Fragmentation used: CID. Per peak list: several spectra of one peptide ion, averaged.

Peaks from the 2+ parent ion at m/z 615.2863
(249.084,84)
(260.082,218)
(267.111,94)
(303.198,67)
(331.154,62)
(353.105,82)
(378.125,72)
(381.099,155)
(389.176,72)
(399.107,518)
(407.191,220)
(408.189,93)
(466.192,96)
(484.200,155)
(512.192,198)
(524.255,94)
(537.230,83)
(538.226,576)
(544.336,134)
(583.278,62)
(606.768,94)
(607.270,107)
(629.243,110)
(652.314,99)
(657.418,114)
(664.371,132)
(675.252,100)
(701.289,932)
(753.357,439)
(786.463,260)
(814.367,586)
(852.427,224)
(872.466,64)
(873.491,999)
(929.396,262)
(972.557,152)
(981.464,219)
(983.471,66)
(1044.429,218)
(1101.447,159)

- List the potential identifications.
  M[+15.9949]TEVTQMFAR
Estimated confidence: 99%
Alternative assignments: nothing close

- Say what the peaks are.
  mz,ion
249.084,b2
378.125,b3
524.255,y4
583.278,precursor-CH4SO^2
606.768,precursor-NH3^2
607.270,precursor-NH3^2 isotope
652.314,y5
753.357,y6
852.427,y7
981.464,y8

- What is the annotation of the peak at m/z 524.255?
  m/z 524.255 is due to y4, that is, the last 4 residues (MFAR), charge 1+.

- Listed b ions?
  b2 and b3.

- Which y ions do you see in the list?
  y4, y5, y6, y7 and y8.